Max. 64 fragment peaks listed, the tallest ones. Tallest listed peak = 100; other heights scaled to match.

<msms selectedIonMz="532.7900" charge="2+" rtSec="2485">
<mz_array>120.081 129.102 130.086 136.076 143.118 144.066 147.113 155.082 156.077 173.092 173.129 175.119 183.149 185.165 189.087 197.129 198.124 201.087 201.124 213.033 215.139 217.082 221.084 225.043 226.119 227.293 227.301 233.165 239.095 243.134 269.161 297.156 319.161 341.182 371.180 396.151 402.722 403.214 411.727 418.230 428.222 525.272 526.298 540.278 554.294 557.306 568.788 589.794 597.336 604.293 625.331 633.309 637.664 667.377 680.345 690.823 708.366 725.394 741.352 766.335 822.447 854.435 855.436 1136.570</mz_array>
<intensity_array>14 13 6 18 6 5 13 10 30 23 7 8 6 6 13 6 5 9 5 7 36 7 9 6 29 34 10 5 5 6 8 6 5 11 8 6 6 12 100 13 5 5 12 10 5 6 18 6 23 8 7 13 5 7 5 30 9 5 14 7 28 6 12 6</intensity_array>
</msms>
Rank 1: ELPQASGLLH - very high
Formula: C47H77N13O15 | Share of listed intensity explained: 36% | Backbone bonds with an ion: 6 of 9 | Protein match: Amine oxidase [copper-containing] 3 (AOC3, Q16853) | Position in protein: 187-196 | Taxon: Homo sapiens | Precursor neutral mass: 1063.565 Da
Fragment matches: y1 at 156.077 | y2 at 269.161 | y5 at 526.298 | y6 at 597.336 | y7 at 725.394 | y8 at 822.447 | y8++ at 411.727 | b2 at 243.134 | y7-NH3 at 708.366 | y8-H2O++ at 402.722 | y8-NH3++ at 403.214 | a2 at 215.139 | PQA internal at 297.156 | PQASGL internal at 554.294

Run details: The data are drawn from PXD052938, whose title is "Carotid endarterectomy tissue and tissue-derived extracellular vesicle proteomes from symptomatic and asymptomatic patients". Biological source: Homo sapiens. The proteins underwent trypsin digestion. The fragmentation method was HCD, and the measurements were made on Orbitrap Exploris 480.